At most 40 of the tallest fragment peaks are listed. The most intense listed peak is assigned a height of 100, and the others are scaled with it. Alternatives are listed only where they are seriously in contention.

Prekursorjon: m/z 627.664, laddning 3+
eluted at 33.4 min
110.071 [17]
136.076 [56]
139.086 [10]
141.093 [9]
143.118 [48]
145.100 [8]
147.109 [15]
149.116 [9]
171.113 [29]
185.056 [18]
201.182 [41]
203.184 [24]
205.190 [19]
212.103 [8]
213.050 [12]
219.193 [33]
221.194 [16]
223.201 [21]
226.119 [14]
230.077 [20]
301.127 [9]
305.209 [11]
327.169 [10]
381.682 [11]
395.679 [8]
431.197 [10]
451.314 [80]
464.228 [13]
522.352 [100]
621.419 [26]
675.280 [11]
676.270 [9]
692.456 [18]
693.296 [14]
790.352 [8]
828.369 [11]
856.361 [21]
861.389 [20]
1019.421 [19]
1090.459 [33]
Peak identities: y1 +K(+304.21) at 451.31 | y2 +A at 522.35 | y3 +V at 621.42 | y4 +A at 692.46 | b2 +DN at 230.08 | b6 at 693.30 | b7 +Y at 856.36 | b8 +Y at 1019.42 | b9 +A at 1090.46 | b2-NH3 at 213.05 | b6-H2O at 675.28 | b6-NH3 at 676.27 | a7 at 828.37 | internal AV-CO at 143.12 | internal AV at 171.11 | internal NP at 212.10 | internal PQ at 226.12 | internal HY at 301.13 | internal PQTH at 464.23 | internal PQTHYY at 790.35 | imm. H at 110.07 | imm. Y at 136.08
Top candidate: DNPQTHYYAVAVAK(+304.21)
Chance of being right: 99%
Close rivals: nothing close
Elemental formula: C78[13C]7H129N22[15N]O25
Intensity explained: 66%
Bond coverage: 9 of 13
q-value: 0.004
Protein: Serotransferrin (TF, A0A452FJF9)
Protein positions: 107-120
Taxon: Capra hircus
Measured neutral mass: 1879.970 Da
Order taken from the database: D1-N2, P3-H6

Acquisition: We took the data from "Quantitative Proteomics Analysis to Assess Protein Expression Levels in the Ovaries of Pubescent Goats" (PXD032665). The sample is from Capra hircus. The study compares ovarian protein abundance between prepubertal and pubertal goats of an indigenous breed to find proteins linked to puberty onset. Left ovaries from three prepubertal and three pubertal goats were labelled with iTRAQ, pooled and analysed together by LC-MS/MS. Sample details: strain: Anhui white goat; material: ovary; itraq mix: prepubertal and pubertal ovaries. enzyme=trypsin. Mass spectrometer: Q Exactive HF.